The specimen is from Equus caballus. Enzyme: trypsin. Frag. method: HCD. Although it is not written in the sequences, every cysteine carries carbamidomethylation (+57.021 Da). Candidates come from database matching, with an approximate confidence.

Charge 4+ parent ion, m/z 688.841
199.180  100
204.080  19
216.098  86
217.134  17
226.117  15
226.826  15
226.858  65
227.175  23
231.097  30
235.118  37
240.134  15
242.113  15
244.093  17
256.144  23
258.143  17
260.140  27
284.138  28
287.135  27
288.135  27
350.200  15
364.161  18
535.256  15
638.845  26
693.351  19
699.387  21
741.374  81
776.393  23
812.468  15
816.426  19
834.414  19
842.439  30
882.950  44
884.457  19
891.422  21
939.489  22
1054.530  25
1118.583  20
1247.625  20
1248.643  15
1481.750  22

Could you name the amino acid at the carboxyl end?
That is lysine (K).

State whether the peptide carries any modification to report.
No modifications to list.

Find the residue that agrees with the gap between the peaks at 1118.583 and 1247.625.
The observed gap, 129.042, agrees with the residue mass of glutamate (E), 129.043.

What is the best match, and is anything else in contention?
  SGAAATWTELPWPHEKVDGALCVEK (very high, 99%)

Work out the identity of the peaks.
b3 at 216.098 | DGA internal at 244.093 | y2-H2O at 258.143 | b4 at 287.135 | PHE internal at 364.161 | y4 at 535.256 | y13++ at 741.374 | y7 at 776.393 | y14++ at 834.414 | y15++ at 882.950 | y8 at 891.422 | y16++ at 939.489 | y18++ at 1054.530 | y10 at 1118.583 | y11 at 1247.625 | y13 at 1481.750